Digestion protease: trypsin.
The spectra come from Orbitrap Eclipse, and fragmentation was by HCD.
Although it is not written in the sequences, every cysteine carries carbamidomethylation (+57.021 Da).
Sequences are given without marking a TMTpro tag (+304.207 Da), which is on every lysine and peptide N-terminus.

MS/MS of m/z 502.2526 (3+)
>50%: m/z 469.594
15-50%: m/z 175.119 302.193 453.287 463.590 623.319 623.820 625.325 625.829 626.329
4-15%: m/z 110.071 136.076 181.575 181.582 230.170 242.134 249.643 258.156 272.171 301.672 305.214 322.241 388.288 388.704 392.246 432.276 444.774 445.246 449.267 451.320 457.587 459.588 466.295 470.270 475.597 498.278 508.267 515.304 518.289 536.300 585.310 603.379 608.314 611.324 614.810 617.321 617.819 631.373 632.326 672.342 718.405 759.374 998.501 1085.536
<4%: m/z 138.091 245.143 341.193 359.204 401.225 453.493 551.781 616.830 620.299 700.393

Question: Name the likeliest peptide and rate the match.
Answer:
1. SGS[Phospho]ISSSPSRR, probability 0.99

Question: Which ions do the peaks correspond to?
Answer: 469.59: precursor-H3PO4+++; 175.12: y1+; 498.28: y4-NH3+; 518.29: b3-H3PO4+; 305.21: cleaved tag; 759.37: y7-NH3+; 258.16: y4++; 515.30: y4+; 631.37: b4-H3PO4+; 672.34: y6-NH3+; 585.31: y5-NH3+; 449.27: b2+; 392.25: b1+; 249.64: y4-NH3++; 388.70: y7++; 445.25: y8++; 301.67: y5++; 508.27: y10-H3PO4++; 718.41: b5-H3PO4+; 341.19: internal PSR; 401.23: y3-NH3+; 616.83: b10-H3PO4++

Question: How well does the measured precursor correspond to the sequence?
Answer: Calculation gives m/z 502.2529, hence an error of -0.5 ppm.

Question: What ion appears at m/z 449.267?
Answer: The identity of the m/z 449.267 peak is b2+: the first 2 residues (SG), charge 1+.